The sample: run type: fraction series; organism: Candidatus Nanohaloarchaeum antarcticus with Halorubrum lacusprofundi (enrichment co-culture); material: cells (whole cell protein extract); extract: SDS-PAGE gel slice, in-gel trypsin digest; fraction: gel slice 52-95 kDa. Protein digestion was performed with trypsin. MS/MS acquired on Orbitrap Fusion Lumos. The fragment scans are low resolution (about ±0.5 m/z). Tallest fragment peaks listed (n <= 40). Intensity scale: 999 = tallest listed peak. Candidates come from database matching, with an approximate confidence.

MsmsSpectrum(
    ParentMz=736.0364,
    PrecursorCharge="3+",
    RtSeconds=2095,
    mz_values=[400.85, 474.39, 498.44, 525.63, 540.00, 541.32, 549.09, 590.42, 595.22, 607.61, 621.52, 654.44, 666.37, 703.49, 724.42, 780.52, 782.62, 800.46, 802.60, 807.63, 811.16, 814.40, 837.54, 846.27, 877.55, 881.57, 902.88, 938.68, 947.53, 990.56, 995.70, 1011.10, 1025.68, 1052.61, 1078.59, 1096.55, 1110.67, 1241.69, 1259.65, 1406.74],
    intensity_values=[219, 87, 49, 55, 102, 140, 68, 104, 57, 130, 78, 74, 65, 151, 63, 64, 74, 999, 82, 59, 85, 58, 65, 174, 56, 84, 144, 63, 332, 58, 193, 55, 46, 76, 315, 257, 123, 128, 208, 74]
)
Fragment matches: y5 at 590.42 | y6 +L at 703.49 | y7 +P at 800.46 | y7^2 at 400.85 | y8 +F at 947.53 | y8^2 at 474.39 | y9 +Y at 1110.67 | b5 at 666.37 | b7 +GG at 780.52 | b8 +T at 881.57 | b9 +G at 938.68 | b10 +G at 995.70 | b10^2 at 498.44 | b11 +T at 1096.55 | b11^2 at 549.09 | b12 +Y at 1259.65 | b13 +F at 1406.74 | y7-H2O at 782.62 | y12-H2O^2 at 654.44 | b11-H2O at 1078.59 | b11-H2O^2 at 540.00 | b12-H2O at 1241.69 | b12-H2O^2 at 621.52
Suggested sequence: [+57.0215]-LTWHAGGTGGTYFPLSNEIK
Confidence in the match: 65%
Could also be: LTWH[+57.0215]AGGTGGTYFPLSNEIK (confidence 5%)
Positional isomers that this scan does not fully resolve.
Measured neutral mass: 2205.087 Da